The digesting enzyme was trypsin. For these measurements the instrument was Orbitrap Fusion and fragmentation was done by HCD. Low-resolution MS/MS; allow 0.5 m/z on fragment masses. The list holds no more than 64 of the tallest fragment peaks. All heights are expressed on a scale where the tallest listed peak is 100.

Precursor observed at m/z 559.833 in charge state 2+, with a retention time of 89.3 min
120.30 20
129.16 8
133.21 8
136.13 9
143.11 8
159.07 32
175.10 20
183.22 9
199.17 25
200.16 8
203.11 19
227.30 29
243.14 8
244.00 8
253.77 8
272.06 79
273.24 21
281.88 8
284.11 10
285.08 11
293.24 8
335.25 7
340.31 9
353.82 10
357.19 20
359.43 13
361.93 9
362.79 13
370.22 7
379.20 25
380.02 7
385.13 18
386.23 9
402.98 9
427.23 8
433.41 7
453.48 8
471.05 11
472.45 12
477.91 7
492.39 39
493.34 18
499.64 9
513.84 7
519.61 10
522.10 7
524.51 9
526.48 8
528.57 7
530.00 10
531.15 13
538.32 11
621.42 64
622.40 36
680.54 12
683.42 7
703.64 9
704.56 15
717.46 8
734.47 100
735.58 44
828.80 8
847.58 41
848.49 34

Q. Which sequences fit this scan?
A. {"TGLILEIFGR": "99%"}

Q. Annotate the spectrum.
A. 120.30: imm F; 159.07: b2+; 175.10: y1+; 272.06: b3+; 357.19: a4+; 379.20: y3+; 380.02: y3+ isotope; 385.13: b4+; 492.39: y4+; 621.42: y5+; 734.47: y6+; 735.58: y6+ isotope; 847.58: y7+

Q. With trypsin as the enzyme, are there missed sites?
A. Zero missed sites.

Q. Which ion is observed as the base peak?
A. The m/z 734.47 peak is y6+, meaning the last 6 residues (LEIFGR), charge 1+.

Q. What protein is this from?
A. GTPase HflX (hflX, A0A2N9AQC5), residues 134 to 143.

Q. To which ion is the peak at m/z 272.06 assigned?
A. It is b3+ at m/z 272.06: the first 3 residues (TGL), charge 1+.